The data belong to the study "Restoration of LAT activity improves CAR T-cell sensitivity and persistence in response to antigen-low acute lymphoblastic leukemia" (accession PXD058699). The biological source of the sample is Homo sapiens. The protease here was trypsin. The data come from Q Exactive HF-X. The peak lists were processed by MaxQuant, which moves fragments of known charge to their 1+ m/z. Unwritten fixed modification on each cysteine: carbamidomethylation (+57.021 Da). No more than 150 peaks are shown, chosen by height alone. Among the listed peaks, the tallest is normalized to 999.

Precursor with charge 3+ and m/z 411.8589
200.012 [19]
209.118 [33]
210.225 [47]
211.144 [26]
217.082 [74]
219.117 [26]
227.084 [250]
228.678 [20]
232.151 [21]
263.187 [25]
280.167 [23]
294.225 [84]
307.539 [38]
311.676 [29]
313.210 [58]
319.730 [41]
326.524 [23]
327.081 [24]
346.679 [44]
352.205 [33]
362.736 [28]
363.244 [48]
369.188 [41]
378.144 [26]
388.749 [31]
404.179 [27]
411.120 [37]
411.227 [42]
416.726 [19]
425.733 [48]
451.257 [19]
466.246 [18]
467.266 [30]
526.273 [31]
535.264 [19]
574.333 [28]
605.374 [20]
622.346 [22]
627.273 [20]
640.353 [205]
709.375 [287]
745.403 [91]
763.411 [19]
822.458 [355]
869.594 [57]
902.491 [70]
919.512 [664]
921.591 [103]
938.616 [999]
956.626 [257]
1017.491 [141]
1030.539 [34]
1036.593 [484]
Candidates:
- SEPIS(+79.97)PPRDR: 0.90
Formula: C48H81N16O20P
Intensity explained: 36%
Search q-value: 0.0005
From protein: Myocyte-specific enhancer factor 2A (MEF2A, Q02078)
Location: 404-413
Order taken from the database: S1-E2, P3-I4, P6-R10
Fragment assignments:
m/z 919.512: y_8-H3PO4
m/z 822.458: y_7-H3PO4
m/z 709.375: y_6-H3PO4
m/z 640.353: y_5
m/z 1017.491: y_8
m/z 217.082: b_2
m/z 369.188: internal PRD
m/z 526.273: y_4-NH3
m/z 311.676: y_5-H2O^2
m/z 404.179: y_6^2
m/z 378.144: internal PIS(+79.97)
m/z 622.346: y_5-H2O